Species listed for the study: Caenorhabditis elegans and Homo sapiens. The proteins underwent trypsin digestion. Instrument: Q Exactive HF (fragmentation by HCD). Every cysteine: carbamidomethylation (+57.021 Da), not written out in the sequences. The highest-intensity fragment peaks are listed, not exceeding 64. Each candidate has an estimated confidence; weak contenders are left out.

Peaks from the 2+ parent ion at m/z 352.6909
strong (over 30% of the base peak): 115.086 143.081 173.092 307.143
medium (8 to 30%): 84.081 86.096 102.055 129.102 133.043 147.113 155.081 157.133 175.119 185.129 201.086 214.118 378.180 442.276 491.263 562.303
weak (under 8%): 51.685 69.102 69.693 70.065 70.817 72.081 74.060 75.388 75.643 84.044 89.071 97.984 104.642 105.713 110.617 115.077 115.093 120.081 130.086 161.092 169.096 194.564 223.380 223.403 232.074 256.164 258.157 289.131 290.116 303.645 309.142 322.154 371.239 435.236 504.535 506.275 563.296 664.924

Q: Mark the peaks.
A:
* 147.113 = y(1)
* 307.143 = y(2)
* 378.180 = y(3)
* 491.263 = y(4)
* 562.303 = y(5)
* 143.081 = b(2)
* 214.118 = b(3)
* 129.102 = y(1)-H2O
* 130.086 = y(1)-NH3
* 289.131 = y(2)-H2O
* 290.116 = y(2)-NH3
* 115.086 = a(2)
* 157.133 = internal AL-CO
* 185.129 = internal AL
* 232.074 = internal AC
* 256.164 = internal AAL
* 84.081 = immonium K-NH3
* 86.096 = immonium L/I
* 133.043 = immonium C(cam)

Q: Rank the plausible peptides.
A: AAALACK
Est. probability: 99%

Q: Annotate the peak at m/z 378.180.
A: The peak at m/z 378.180 is assigned to y(3), which represents the last 3 residues (ACK), charge 1+.

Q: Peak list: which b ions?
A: b2 and b3.